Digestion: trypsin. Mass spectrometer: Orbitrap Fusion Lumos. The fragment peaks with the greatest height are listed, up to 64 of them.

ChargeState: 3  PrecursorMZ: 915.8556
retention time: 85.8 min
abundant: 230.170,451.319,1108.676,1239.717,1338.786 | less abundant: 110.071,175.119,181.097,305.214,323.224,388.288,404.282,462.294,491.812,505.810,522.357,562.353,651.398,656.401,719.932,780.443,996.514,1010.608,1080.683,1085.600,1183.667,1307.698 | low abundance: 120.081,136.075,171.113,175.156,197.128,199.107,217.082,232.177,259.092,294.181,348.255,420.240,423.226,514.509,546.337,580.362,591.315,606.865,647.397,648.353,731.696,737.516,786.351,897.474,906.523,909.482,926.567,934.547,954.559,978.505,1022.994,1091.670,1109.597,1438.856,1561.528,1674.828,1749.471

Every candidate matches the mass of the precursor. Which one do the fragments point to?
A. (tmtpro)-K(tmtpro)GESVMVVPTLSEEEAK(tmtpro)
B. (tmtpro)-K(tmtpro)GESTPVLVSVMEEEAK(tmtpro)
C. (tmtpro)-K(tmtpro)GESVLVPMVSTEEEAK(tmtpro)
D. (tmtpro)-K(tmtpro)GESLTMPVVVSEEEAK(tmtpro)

The answer is A. Matched fragment ions of the b and y series: 14 for A, 9 for B, 9 for C and 11 for D.

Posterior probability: 99%
Matched peaks: 451.32 is y1, 522.36 is y2, 651.40 is y3, 780.44 is y4, 909.48 is y5, 996.51 is y6, 1109.60 is y7, 1307.70 is y9, 737.52 is b1, 462.29 is b3(2+), 1010.61 is b4, 505.81 is b4(2+), 1438.86 is b8, 719.93 is b8(2+), 978.51 is y6-H2O, 1091.67 is b5-H2O, 546.34 is b5-H2O(2+), 305.21 is cleaved tag